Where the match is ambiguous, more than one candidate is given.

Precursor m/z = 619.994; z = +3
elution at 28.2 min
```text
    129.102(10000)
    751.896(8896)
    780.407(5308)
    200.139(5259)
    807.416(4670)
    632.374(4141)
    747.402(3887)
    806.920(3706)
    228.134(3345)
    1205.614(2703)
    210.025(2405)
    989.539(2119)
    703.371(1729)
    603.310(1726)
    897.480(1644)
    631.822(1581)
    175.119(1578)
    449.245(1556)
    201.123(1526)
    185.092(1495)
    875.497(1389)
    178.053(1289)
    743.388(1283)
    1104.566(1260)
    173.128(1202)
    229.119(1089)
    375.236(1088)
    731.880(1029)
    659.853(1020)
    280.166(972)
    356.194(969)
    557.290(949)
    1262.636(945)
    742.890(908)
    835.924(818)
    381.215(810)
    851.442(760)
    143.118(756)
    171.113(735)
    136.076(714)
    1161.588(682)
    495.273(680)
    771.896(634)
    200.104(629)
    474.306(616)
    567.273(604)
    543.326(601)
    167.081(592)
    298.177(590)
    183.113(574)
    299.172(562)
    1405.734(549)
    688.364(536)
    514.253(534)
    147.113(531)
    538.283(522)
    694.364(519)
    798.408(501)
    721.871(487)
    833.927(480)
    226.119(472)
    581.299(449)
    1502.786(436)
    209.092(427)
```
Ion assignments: 129.102 a_1 | 167.081 internal-PS-18 | 173.128 internal-SI-28 | 175.119 y_1 | 183.113 internal-SI-18 | 185.092 internal-PS | 200.104 internal-AQ | 200.139 a_2 | 201.123 internal-SI | 226.119 internal-QP | 228.134 b_2 | 280.166 internal-PSI-18 | 298.177 internal-PSI | 356.194 b_3 | 375.236 y_3 | 474.306 y_4 | 495.273 y_9^2+ | 514.253 internal-PSITD | 603.310 y_11^2+ | 632.374 y_6 | 659.853 y_12^2+ | 694.364 y_13-18^2+ | 703.371 y_13^2+ | 742.890 y_14-18^2+ | 743.388 y_14-17^2+ | 747.402 y_7 | 751.896 y_14^2+ | 806.920 y_15-18^2+ | 807.416 y_15-17^2+ | 833.927 b_16-17^2+ | 851.442 y_16^2+ | 875.497 y_8 | 989.539 y_9 | 1104.566 y_10 | 1205.614 y_11 | 1405.734 y_13 | 1502.786 y_14
Peptide candidates: {"[Carbamidomethyl]-VAQPSITDNKDGTVTVR": "65%"}
Precursor neutral mass: 1856.960 Da

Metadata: Organism(s): Mus musculus. Sample details: material: keratinocytes; genotype: Cre-inducible TurboID-MAP3K1 transgenic. Peptides were generated by digestion with trypsin. Note that the data were acquired on Orbitrap Eclipse with HCD fragmentation.